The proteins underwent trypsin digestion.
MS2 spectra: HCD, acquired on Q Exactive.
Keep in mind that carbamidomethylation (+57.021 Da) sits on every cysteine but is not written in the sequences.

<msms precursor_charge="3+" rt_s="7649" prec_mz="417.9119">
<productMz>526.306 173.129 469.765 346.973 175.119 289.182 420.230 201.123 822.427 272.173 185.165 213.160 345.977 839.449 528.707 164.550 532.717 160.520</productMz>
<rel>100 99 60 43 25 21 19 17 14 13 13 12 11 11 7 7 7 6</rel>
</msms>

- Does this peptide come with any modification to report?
  None to report.

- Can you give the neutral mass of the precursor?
  It comes to 1250.714 Da, via (m/z − 1.00728) × 3.

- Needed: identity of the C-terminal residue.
  R, arginine.

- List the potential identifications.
  SLIVFDVFRR [99%]

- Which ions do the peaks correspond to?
  - y1, 175.119
- y4++, 289.182
- y6, 839.449
- y6++, 420.230
- y7++, 469.765
- y8++, 526.306
- b2, 201.123
- y6-NH3, 822.427
- a2, 173.129
- int(IV-CO), 185.165
- int(IV), 213.160

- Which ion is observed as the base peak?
  The ion observed at m/z 526.306 is y8++. It represents the last 8 residues (IVFDVFRR), charge 2+.

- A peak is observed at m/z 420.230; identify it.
  The ion observed at m/z 420.230 is y6++. It represents the last 6 residues (FDVFRR), charge 2+.

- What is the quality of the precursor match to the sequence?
  Error +0.3 ppm vs. calculated m/z 417.9118.

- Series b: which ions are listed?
  b2.